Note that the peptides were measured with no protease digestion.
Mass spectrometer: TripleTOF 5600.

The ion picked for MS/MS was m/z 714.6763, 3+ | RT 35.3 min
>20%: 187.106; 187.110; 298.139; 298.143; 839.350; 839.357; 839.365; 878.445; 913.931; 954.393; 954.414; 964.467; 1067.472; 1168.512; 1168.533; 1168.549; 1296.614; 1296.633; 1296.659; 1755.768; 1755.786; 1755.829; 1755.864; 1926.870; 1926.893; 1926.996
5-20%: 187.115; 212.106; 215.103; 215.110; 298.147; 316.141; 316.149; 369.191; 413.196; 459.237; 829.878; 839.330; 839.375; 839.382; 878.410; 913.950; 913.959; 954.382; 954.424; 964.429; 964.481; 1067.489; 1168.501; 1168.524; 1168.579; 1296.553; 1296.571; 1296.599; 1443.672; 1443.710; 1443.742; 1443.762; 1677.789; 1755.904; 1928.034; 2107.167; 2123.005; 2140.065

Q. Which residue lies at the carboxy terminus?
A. Phenylalanine, i.e. F.

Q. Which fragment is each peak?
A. 839.37 (y6), 954.39 (y7), 1067.47 (y8), 1168.52 (y9), 1296.61 (y10), 1443.67 (y11), 829.88 (y13^2), 1755.83 (y14), 878.41 (y14^2), 913.93 (y15^2), 964.47 (y16^2), 215.10 (b2), 316.15 (b3), 298.14 (b3-H2O), 187.11 (a2)

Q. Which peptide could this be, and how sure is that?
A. DVTAPNTFKTLDSWRDEF [secure]

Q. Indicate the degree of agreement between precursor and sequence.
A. The calculated m/z is 714.6761, so the error is +0.2 ppm.